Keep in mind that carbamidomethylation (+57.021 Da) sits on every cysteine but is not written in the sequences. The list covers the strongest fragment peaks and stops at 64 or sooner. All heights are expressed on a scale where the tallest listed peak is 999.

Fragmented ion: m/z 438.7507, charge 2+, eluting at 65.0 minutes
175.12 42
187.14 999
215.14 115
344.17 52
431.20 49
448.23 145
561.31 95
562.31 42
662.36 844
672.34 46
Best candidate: TITISWR
Conf.: 0.98
Could also be: -
Calculated mass: 875.4865 Da | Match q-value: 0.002 | Protein: Fibronectin (FN1, P02751) | Location: 1920-1926 | Neutral mass: 875.487 Da | Peptide ends: one end was not made by the enzyme
Peaks accounted for:
175.12	y1
187.14	a2
215.14	b2
344.17	y2-NH3
431.20	y3-NH3
448.23	y3
561.31	y4
662.36	y5

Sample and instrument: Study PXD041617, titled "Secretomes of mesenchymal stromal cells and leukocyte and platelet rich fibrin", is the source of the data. Sample organism: Homo sapiens. The sample: material: L-PRF conditioned medium; extract: conditioned medium, 3 kDa ultrafiltration. The sample was digested using trypsin. Instrument: LTQ Orbitrap Elite; fragmentation: HCD.